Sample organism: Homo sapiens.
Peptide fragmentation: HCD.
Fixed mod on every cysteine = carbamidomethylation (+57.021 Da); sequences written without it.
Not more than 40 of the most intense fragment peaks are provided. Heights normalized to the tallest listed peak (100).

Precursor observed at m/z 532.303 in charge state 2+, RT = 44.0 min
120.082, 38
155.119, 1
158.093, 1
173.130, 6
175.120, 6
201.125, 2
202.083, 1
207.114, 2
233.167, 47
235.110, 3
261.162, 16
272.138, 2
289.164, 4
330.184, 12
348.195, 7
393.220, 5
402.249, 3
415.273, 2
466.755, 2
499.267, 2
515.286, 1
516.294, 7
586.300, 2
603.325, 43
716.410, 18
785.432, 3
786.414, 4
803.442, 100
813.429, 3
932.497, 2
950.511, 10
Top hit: LFSISNINR (very strong)
Monoisotopic mass: 1062.5822 Da
Share of listed intensity explained: 98%
Cleavages seen: 8 of 8
Protein: Thrombospondin-2 (THBS2, P35442)
Position in protein: 29-37
Residues the ladder does not order: none
Assigned peaks: 803.442 (y7); 233.167 (a2); 603.325 (y5); 120.082 (Imm-F); 716.410 (y6); 261.162 (b2); 330.184 (b3-H2O); 950.511 (y8); 348.195 (b3); 516.294 (y4); 173.130 (internal SI-CO); 175.120 (y1); 393.220 (y7-H2O++); 786.414 (y7-NH3); 289.164 (y2); 785.432 (y7-H2O); 402.249 (y3); 235.110 (internal FS); 586.300 (y5-NH3); 272.138 (y2-NH3); 932.497 (y8-H2O); 207.114 (internal FS-CO); 201.125 (internal SI); 466.755 (y8-H2O++); 499.267 (y4-NH3); 202.083 (internal SN); 158.093 (y1-NH3)